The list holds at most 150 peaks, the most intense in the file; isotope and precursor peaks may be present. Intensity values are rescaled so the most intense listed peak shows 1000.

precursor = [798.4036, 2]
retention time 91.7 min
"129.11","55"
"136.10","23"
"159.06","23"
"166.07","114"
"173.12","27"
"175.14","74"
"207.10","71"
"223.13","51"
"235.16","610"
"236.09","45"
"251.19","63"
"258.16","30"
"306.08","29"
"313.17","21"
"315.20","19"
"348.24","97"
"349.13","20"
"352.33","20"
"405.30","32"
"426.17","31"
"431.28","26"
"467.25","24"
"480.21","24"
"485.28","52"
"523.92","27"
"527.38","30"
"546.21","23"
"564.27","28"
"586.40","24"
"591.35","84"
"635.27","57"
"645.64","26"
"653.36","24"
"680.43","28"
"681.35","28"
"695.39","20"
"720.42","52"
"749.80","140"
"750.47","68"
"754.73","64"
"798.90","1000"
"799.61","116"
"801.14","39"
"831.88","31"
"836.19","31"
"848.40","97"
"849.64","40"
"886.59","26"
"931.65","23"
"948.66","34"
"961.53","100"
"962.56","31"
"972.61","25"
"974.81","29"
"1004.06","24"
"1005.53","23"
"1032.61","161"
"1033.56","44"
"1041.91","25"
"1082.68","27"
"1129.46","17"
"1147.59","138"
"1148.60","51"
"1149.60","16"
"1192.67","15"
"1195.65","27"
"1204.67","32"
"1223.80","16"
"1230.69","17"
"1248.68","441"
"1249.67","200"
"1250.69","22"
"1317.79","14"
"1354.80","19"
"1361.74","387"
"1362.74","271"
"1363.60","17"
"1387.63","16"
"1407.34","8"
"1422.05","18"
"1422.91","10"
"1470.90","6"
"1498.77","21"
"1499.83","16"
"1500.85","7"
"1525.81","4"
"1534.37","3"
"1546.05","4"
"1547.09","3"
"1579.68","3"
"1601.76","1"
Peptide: PHITDAIQEWVMR
Match confidence: almost certain
Backbone bonds with an ion: 12 of 12; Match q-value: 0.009; Taxon: Homo sapiens; Observed mass: 1594.793 Da; Termini: one end was not made by the enzyme
Marked peaks:
175.14 y1
306.08 y2
405.30 y3
591.35 y4
720.42 y5
848.40 y6
961.53 y7
1032.61 y8
1147.59 y9
1248.68 y10
1361.74 y11
1498.77 y12
749.80 y12(2+)
235.16 b2
348.24 b3
564.27 b5
635.27 b6
1005.53 b9
1230.69 y10-H2O
431.28 b4-H2O
546.21 b5-H2O
207.10 a2
159.06 imm W
962.56 y7 iso1
1033.56 y8 iso1
1148.60 y9 iso1
1249.67 y10 iso1
1362.74 y11 iso1
1499.83 y12 iso1

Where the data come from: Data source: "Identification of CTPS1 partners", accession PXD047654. The sample is from Homo sapiens. The sample: strain: HEK293T; material: cells; extract: GFP-Trap immunoprecipitate, on-bead tryptic digest. Proteins were subjected to digestion with trypsin. Fragmentation by HCD; spectra measured on Orbitrap Fusion. Fragment masses are of low resolution, good to about 0.5 m/z.